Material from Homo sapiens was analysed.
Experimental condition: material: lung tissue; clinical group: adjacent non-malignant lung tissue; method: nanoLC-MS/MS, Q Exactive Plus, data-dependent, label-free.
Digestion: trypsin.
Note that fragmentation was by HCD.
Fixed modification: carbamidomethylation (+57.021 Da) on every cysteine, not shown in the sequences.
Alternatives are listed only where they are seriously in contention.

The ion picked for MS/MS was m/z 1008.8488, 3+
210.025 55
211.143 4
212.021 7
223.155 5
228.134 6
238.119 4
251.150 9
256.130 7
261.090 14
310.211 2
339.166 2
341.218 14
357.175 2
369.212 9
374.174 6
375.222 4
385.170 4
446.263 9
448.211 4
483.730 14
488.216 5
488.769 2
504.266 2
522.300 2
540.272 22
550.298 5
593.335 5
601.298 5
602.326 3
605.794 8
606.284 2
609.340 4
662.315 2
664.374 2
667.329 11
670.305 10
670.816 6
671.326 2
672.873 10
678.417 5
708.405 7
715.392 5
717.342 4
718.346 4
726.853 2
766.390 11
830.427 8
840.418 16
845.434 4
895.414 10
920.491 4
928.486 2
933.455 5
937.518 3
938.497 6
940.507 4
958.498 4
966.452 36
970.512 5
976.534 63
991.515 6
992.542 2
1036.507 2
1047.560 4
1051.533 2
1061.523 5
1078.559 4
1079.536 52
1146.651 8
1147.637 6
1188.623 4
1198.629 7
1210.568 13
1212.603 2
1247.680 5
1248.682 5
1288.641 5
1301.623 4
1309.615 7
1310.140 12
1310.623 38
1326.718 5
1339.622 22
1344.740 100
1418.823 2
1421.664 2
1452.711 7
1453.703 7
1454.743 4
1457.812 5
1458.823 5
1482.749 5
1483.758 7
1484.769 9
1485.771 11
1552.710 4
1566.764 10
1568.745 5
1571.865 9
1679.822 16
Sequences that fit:
- HLEGLSEEAIMELNLPTGIPIVYELDK via the M+1 peak | good
PTMs: none | Molecular formula: C136H219N31O44S | Cleavages seen: 17 of 26 | From protein: Phosphoglycerate mutase 1 (PGAM1, P18669) | Taxon: Homo sapiens | Observed mass: 3023.525 Da (M+1 peak) | Order not shown by the fragments: H1-L2, E3-L5, S6-E8, G18-I19, P20-I21, L25-K27
Interpreted peaks: 375.222 y3; 504.266 y4; 667.329 y5; 766.390 y6; 976.534 y8; 488.769 y8(2+); 1146.651 y10; 1247.680 y11; 1344.740 y12; 672.873 y12(2+); 1457.812 y13; 1571.865 y14; 251.150 b2; 550.298 b5; 895.414 b8; 448.211 b8(2+); 966.452 b9; 483.730 b9(2+); 1079.536 b10; 540.272 b10(2+); 1210.568 b11; 605.794 b11(2+); 1339.622 b12; 1452.711 b13; 726.853 b13(2+); 1679.822 b15; 840.418 b15(2+); 1326.718 y12-18; 1061.523 b10-18; 223.155 a2; 522.300 a5; 211.143 int. LP; 228.134 int. LN; 238.119 int. PTG-18; 256.130 int. PTG; 261.090 int. ME; 310.211 int. PIV; 339.166 int. ELN-18; 341.218 int. LNL; 357.175 int. ELN; 369.212 int. LPTG; 374.174 int. IME; 488.216 int. MELN; 1248.682 y11 M+1; 1453.703 b13 M+1; 1458.823 y13 M+1